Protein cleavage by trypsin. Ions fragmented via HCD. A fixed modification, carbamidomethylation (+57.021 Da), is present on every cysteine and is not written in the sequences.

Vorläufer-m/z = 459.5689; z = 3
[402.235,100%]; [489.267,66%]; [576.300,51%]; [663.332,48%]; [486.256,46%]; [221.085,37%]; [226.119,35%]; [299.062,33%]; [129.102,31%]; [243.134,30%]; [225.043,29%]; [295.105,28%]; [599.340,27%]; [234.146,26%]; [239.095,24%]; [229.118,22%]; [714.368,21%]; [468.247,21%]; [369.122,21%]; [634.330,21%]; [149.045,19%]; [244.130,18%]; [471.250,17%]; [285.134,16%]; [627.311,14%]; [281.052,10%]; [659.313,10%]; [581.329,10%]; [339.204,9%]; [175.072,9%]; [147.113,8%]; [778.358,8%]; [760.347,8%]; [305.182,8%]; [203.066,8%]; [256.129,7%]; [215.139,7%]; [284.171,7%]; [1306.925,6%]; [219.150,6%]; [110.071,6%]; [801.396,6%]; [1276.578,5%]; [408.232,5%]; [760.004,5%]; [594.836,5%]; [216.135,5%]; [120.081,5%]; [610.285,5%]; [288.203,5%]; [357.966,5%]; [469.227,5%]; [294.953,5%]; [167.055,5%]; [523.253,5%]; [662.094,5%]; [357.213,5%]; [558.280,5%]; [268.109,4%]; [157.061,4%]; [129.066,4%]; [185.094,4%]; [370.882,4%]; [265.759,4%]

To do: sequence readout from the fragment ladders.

The precursor appears at m/z 459.5689 with charge 3+; its neutral mass is 1375.685 Da.

y series, read from the C-terminus, starting from water plus a proton (19.018):
y1 147.113: +128.095 = K
y2 234.146: +87.033 = S
y3 305.182: +71.036 = A
y4 402.235: +97.053 = P
y5 489.267: +87.032 = S
y6 576.300: +87.033 = S
y7 663.332: +87.032 = S
y8 778.358: +115.026 = D
Taking the last y ion from MH+ leaves 598.33 = an open gap

b ladder as read from the N-terminus, with a proton (1.007) as the base:
b2 244.130: +243.123 = a gap that may be D + K, or R + S (this step gives no order)
b3 357.213: +113.083 = L/I
b4 486.256: +129.043 = E
b5 599.340: +113.084 = L/I
b6 714.368: +115.028 = D
b7 801.396: +87.028 = S

So far the sequence reads (243.123 Da)LELDSSSPASK, with masses in place of the unread parts. L stands for leucine or isoleucine, which have the same mass.

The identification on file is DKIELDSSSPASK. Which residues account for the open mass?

243.123: DK, 243.122 by calculation
Total: 1375.683 Da calculated, 1375.685 Da from the precursor.

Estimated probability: 0.99
Ions assigned:
- 129.102: y1-H2O
- 147.113: y1
- 157.061: internal SS-H2O
- 175.072: internal SS
- 185.094: internal SP
- 203.066: internal DS
- 215.139: internal IE-CO
- 216.135: a2
- 226.119: b2-H2O
- 229.118: internal LD
- 234.146: y2
- 243.134: internal IE
- 244.130: b2
- 256.129: internal SPA
- 305.182: y3
- 339.204: b3-H2O
- 357.213: b3
- 402.235: y4
- 468.247: b4-H2O
- 469.227: b4-NH3
- 486.256: b4
- 489.267: y5
- 576.300: y6
- 581.329: b5-H2O
- 599.340: b5
- 663.332: y7
- 714.368: b6
- 760.347: y8-H2O
- 778.358: y8
- 801.396: b7